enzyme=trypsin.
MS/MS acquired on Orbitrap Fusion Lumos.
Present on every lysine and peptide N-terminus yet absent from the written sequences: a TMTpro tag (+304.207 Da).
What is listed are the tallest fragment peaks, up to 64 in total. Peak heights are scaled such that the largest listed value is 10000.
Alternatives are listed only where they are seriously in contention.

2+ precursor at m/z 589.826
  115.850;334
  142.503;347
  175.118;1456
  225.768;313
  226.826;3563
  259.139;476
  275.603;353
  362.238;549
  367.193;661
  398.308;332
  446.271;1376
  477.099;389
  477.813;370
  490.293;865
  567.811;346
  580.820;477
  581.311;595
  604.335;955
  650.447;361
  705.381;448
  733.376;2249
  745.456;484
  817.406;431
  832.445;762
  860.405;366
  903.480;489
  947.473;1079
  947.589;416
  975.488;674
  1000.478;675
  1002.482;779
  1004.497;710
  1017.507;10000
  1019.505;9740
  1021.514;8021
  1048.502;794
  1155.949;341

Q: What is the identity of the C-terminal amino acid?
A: R = arginine.

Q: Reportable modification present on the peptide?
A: Nope.

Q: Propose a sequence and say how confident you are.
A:
  GQNEVATR	very strong

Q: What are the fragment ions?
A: y1 (175.12), y4 (446.27), y7 (817.41), b1 (362.24), b2 (490.29), b3 (604.34), b4 (733.38), b5 (832.45), b6 (903.48), y2-17 (259.14), a4 (705.38), precursor-18(2+) (580.82), precursor-17(2+) (581.31)

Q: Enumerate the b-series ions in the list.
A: b1, b2, b3, b4, b5 and b6.